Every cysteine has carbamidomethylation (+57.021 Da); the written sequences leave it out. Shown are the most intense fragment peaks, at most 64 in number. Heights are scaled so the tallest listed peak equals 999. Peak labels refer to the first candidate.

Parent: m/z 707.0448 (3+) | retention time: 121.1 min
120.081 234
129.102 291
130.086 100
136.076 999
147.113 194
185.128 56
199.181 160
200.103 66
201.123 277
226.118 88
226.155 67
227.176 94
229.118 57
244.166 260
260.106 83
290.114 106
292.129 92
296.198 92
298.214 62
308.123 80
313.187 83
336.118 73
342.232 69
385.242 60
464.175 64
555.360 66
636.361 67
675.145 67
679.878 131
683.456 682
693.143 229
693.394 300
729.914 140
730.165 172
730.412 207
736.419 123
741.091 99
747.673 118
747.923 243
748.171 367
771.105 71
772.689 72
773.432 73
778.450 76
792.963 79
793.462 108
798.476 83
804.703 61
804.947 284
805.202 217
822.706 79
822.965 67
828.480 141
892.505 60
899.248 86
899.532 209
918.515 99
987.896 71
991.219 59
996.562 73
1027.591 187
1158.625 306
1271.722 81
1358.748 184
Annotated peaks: 136.08 imm. Y | 683.46 y6 | 1158.63 y10 | 129.10 y1-18 | 201.12 y2-17 | 899.53 y8 | 147.11 y1 | 1027.59 y9 | 1358.75 y12 | 199.18 internal LI-28 | 828.48 y15^2 | 679.88 y12^2 | 736.42 y13^2 | 793.46 y14^2 13C | 130.09 y1-17 | 227.18 internal LI | 292.13 internal YQ | 313.19 internal QAL | 798.48 y7 | 260.11 internal MQ | 1271.72 y11 | 308.12 a3 | 792.96 y14^2 | 336.12 b3 | 342.23 y6^2 | 636.36 y11^2 | 200.10 internal QA | 464.18 b4 | 298.21 internal ALI | 385.24 internal ALIS | 892.51 y16^2 | 185.13 internal AL
Call: N[+0.9840]GYQALISIMQTDPLVRAK (confidence 95%)
Elemental formula: C93H155N25O29S; Precursor error: -0.8 ppm; Intensity explained: 55%; Bond coverage: 12 of 18; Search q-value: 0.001; Observed mass: 2118.113 Da; Order not fixed by the main ion series: N1-Y3, P14-A18

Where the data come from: Sample origin: Trichoplusia ni. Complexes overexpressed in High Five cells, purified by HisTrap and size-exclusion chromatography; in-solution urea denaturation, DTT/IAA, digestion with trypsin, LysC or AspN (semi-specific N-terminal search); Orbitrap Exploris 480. Experimental condition: strain: High Five cells; material: purified recombinant human UBR4/KCMF1/CALM1 complex with copurified insect proteins; extract: HisTrap affinity and size-exclusion purification. The proteins underwent trypsin digestion. MS/MS on Orbitrap Exploris 480, fragmentation by HCD.